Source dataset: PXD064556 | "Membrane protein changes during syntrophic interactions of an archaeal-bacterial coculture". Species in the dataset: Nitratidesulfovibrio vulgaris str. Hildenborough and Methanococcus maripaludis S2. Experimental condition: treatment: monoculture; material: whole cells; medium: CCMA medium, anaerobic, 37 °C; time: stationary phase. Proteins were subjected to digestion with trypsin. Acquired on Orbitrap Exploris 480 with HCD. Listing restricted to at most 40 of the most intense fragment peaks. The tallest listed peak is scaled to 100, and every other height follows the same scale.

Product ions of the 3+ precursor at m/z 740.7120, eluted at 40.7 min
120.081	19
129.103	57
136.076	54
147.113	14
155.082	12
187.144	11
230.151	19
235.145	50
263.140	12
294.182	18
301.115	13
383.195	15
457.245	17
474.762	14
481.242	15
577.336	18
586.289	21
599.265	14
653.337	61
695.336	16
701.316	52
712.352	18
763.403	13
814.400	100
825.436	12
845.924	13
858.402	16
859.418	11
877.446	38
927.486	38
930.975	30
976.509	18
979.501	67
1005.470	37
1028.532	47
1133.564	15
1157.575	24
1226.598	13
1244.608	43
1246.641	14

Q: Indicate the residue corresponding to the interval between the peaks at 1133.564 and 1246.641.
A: A gap of 113.077 fits leucine or isoleucine (L/I), residue mass 113.084.

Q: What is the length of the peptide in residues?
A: 19 residues in total.

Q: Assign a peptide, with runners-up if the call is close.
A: VYPGIDSEILKFYVDNGYK
Match confidence: very strong, 99%

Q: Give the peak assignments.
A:
y1 147.113
y4 481.242
y6 695.336
y7 858.402
y8 1005.470
y9 1133.564
y10 1246.641
y14²⁺ 845.924
y16²⁺ 930.975
y17²⁺ 979.501
y17³⁺ 653.337
b2 263.140
b13²⁺ 763.403
y1-H2O 129.103
a2 235.145
int(PGID) 383.195
int(PGIDSE) 599.265
immonium F 120.081
immonium Y 136.076